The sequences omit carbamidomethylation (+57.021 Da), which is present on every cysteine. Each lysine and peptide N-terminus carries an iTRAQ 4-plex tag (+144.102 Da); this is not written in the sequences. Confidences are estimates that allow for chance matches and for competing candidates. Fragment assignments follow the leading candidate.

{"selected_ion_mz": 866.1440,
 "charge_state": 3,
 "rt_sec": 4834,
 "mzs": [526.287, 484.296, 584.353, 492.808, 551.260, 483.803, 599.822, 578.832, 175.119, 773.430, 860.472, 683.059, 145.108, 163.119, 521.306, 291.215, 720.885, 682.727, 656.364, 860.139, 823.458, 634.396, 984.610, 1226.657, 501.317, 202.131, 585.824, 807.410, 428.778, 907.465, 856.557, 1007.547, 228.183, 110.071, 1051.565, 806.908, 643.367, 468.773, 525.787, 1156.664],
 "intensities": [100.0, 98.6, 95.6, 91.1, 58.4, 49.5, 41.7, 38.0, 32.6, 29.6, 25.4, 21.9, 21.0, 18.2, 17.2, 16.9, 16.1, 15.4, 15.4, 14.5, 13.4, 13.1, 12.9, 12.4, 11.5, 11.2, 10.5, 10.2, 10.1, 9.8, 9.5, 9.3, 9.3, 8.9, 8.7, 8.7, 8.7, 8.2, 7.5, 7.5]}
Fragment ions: {"tag ion": 145.108, "y1": 175.119, "b1": 202.131, "y6^2": 428.778, "b6^2": 468.773, "y7-17^2": 484.296, "y7^2": 492.808, "int. DKL": 501.317, "b7^2": 526.287, "b4": 551.260, "y9^2": 578.832, "y5": 584.353, "b8^2": 599.822, "b9^2": 656.364, "b10^2": 720.885, "y12^2": 773.430, "b12^2": 806.908, "b12^2 13C": 807.410, "b5": 823.458, "y6": 856.557, "precursor-18^3": 860.139, "precursor-17^3": 860.472, "y7": 984.610, "b7": 1051.565, "y9": 1156.664}
Likeliest peptide: GFSDKLDFLEGDQKPLAQR
Chance of being right: 0.99
Formula: C108[13C]9H186N29[15N]3O34
Theoretical neutral mass: 2595.4022 Da
Matched intensity: 78%
Backbone bonds with an ion: 12 of 18
From protein: Probable rRNA-processing protein EBP2 (EBNA1BP2, Q99848)
Protein positions: 205-223
Residues the ladder does not order: F2-D4, G11-D12, P15-Q18

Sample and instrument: The sample under study is from Homo sapiens. Conditions of this sample: strain: HCT116; material: cells; health: colorectal cancer; itraq mix: metastatic clone (116, 117) vs non-metastatic parent clone (114, 115). Digestion enzyme: trypsin. Acquisition was done on LTQ Orbitrap Velos.